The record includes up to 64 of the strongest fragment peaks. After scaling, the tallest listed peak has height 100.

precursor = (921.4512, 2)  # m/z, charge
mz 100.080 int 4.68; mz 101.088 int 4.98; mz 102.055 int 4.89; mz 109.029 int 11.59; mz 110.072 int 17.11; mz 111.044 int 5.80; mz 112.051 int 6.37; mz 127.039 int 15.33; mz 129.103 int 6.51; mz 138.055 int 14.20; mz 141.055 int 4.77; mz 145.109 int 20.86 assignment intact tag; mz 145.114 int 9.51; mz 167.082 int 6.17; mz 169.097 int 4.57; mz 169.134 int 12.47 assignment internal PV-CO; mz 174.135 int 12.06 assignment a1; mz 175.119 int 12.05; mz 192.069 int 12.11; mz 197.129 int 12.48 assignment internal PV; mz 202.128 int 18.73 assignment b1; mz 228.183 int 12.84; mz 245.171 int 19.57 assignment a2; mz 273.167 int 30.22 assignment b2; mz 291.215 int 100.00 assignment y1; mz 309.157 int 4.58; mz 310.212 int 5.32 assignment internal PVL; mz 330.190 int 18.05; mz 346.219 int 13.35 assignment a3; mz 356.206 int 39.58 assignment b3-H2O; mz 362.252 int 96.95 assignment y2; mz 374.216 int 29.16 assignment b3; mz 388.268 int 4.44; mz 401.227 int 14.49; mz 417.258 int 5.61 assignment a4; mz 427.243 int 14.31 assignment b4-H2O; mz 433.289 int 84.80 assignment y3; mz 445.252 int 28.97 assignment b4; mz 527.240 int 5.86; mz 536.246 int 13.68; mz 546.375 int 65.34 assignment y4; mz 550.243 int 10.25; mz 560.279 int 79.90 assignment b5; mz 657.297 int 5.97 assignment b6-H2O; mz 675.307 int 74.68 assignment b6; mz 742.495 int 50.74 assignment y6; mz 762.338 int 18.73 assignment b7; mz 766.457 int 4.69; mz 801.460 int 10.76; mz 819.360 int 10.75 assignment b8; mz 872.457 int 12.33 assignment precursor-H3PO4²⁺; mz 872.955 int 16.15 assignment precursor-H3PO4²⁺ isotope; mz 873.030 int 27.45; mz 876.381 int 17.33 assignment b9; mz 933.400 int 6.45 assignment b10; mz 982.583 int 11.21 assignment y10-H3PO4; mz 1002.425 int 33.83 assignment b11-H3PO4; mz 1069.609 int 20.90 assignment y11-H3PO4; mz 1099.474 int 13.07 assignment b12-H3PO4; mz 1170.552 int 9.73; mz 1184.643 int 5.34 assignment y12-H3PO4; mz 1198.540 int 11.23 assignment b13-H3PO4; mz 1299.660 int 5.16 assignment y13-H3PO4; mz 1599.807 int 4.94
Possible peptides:
#1 [iTRAQ4plex]-GATADDSGGGS[Phospho]PVLAAK[iTRAQ4plex], secure, 99%
Monoisotopic mass: 1840.8812 Da
Precursor mass error: +3.6 ppm
Bond coverage: 15 of 16
From protein: Formin-2 (Fmn2, Q9JL04)
Location: 483-499
Species: Mus musculus

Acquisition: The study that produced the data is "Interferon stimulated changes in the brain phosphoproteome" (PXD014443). The sample is from Mus musculus. Conditions of this sample: material: primary astrocytes; extract: singly phosphorylated peptides; fraction: 2. Digestion: trypsin. Instrument for these spectra: Q Exactive.